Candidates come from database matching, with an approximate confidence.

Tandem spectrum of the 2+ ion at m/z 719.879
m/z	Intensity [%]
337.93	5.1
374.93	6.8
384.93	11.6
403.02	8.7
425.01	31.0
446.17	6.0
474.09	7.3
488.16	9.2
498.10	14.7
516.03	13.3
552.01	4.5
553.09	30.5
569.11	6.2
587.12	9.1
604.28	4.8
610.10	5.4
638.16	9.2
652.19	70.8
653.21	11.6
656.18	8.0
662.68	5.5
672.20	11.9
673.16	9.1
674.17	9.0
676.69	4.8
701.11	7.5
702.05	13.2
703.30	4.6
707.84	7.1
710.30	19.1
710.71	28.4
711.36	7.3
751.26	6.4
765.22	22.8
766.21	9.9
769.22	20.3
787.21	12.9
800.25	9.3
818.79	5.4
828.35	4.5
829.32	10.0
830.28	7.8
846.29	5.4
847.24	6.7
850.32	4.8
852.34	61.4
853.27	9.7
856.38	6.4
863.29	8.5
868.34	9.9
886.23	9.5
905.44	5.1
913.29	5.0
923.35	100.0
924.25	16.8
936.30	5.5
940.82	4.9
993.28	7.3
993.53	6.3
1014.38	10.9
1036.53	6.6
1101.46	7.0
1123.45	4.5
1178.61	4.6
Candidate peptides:
1. ISDSIASIVQSYR 99%
PTMs: none | Calculated monoisotopic mass: 1437.7464 Da | Matched intensity: 70% | Cleavages seen: 9 of 12 | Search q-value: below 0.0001
Peak assignments: 337.93 is y2, 374.93 is a4, 384.93 is b4-H2O, 403.02 is b4, 425.01 is y3, 488.16 is a5, 498.10 is b5-H2O, 516.03 is b5, 553.09 is y4, 569.11 is b6-H2O, 587.12 is b6, 652.19 is y5, 653.21 is y5 iso1, 656.18 is b7-H2O, 674.17 is b7, 710.71 is precursor-H2O 2+, 765.22 is y6, 766.21 is y6 iso1, 769.22 is b8-H2O, 787.21 is b8, 852.34 is y7, 853.27 is y7 iso1, 868.34 is b9-H2O, 886.23 is b9, 923.35 is y8, 924.25 is y8 iso1, 1014.38 is b10, 1036.53 is y9, 1101.46 is b11, 1123.45 is y10

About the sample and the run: Taxonomy: Rhizobium cf. leguminosarum. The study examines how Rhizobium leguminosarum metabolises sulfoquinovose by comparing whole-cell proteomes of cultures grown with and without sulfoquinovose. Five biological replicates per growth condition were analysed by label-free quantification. Recorded for this sample: material: whole cell lysate; treatment: sulfoquinovose. The digest was prepared with trypsin. Mass spectrometer: LTQ Orbitrap Elite. Fragmentation method: CID. Fragments were measured at unit resolution, so match them within 0.5 m/z.